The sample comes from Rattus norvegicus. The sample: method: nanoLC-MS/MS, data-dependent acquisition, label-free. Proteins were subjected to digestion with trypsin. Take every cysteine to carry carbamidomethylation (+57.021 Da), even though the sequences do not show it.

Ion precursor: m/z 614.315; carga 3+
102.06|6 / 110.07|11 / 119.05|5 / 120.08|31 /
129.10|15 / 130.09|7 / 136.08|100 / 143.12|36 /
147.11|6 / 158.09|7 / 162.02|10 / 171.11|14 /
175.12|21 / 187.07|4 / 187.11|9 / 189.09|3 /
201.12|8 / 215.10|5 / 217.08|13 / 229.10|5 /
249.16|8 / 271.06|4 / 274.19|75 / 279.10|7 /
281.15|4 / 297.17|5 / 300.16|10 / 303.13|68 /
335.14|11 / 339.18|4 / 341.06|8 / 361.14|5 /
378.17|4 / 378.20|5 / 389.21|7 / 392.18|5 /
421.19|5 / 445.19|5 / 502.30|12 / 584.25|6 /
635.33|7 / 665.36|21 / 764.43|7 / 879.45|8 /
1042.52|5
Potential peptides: {"AVSEIDALYDVYLDVR": 0.99}
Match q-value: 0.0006
Measured neutral mass: 1839.923 Da
Interpreted peaks: {"Imm-Y": 136.08, "y(2)+": 274.19, "a(2)+": 143.12, "y(1)+": 175.12, "y(5)+": 665.36, "b(2)+": 171.11, "int. SE": 217.08, "y(4)+": 502.30, "int. IDA": 300.16, "int. VS": 187.11, "y(7)+": 879.45, "int. YD": 279.10, "y(6)+": 764.43, "y(1)-NH3+": 158.09, "y(3)+": 389.21, "Imm-E": 102.06, "y(8)+": 1042.52, "int. SEID": 445.19, "int. DV": 215.10, "int. LYD": 392.18, "int. YDV": 378.17, "int. DA": 187.07, "int. SE-CO": 189.09}